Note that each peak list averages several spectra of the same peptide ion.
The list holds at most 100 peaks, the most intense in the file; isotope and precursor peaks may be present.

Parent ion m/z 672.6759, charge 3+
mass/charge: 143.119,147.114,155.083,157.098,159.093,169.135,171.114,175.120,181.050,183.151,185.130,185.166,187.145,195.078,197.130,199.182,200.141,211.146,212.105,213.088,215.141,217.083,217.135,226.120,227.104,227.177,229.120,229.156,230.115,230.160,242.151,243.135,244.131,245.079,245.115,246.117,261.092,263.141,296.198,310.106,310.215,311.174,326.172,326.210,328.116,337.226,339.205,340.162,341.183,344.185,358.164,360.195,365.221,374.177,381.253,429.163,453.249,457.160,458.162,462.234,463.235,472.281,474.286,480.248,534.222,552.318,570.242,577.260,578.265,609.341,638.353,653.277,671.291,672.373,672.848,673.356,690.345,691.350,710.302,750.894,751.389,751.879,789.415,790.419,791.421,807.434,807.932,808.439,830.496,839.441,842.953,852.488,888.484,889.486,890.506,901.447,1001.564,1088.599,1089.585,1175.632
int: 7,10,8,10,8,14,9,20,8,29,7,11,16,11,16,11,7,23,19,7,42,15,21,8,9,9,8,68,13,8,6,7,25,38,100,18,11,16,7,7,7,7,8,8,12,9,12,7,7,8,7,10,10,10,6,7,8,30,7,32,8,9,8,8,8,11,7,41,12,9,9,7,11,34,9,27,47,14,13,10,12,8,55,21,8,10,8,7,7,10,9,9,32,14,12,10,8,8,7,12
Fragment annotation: 175.120 y1, 462.234 y4, 577.260 y5, 690.345 y6, 789.415 y7, 888.484 y8, 1001.564 y9, 1088.599 y10, 1175.632 y11, 213.088 b2, 328.116 b3, 457.160 b4, 570.242 b5, 195.078 b2-H2O, 310.106 b3-H2O, 653.277 b6-H2O, 710.302 b7-H2O, 429.163 a4, 326.172 internal-ELT-H2O, 344.185 internal-ELT, 358.164 internal-DEL, 458.162 b4 M+1, 463.235 y4 M+1, 578.265 y5 M+1, 691.350 y6 M+1, 790.419 y7 M+1, 791.421 y7 M+2, 889.486 y8 M+1, 1089.585 y10 M+1
Putative IDs:
1) Q(-17.03)TDELTGLSSLVVLDSAER	near certain, 99%
Modified residues: cyclisation to pyroglutamate on Q1
Protein's organism: Escherichia coli

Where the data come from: The sample is from Escherichia coli. The fragments were produced by HCD.